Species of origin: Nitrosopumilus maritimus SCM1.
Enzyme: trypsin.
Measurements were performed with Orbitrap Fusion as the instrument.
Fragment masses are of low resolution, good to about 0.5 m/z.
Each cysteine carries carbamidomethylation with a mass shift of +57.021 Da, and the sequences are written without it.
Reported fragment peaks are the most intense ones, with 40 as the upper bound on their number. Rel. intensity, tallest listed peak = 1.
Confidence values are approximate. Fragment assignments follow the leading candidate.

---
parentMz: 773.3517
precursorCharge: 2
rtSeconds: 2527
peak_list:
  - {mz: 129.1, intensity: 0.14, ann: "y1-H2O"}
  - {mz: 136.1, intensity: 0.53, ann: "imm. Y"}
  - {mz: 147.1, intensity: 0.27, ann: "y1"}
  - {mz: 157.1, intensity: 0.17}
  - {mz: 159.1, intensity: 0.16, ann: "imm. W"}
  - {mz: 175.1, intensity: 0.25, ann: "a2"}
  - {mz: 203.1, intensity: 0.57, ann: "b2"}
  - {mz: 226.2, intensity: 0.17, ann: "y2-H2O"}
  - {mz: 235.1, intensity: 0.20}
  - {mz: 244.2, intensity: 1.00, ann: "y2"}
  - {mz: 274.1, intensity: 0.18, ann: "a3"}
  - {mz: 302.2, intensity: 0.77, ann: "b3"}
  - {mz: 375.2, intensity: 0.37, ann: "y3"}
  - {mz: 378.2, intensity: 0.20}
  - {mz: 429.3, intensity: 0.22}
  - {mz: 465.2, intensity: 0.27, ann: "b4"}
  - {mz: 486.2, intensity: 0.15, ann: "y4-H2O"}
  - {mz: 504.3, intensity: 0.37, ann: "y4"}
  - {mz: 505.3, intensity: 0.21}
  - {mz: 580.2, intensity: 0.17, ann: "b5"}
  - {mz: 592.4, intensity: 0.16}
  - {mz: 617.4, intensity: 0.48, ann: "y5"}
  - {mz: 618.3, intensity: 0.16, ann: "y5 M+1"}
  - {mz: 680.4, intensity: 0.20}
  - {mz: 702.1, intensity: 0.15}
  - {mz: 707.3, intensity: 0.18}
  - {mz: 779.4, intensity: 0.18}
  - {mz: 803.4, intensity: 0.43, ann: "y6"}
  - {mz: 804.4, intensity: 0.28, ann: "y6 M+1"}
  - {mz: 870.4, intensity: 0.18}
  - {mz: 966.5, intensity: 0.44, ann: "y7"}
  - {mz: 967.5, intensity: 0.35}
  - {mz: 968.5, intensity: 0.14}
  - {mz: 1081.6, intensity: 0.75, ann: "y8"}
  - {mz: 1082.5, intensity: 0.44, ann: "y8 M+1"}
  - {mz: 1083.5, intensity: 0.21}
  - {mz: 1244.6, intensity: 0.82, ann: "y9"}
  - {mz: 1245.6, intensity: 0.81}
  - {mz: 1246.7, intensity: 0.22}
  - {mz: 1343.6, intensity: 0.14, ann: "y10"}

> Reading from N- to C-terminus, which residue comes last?
Lysine [K].

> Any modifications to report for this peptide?
No modification to report.

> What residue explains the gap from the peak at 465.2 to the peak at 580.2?
The peaks are 115.0 apart, matching aspartate (D) with residue mass 115.0.

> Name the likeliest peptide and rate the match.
{"SDVYDYWIEMPK": "99%"}

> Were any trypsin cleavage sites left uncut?
Missed sites: 0.

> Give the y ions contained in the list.
y1, y2, y3, y4, y5, y6, y7, y8, y9 and y10.

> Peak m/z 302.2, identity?
What appears at m/z 302.2 is b3, namely the first 3 residues (SDV), charge 1+.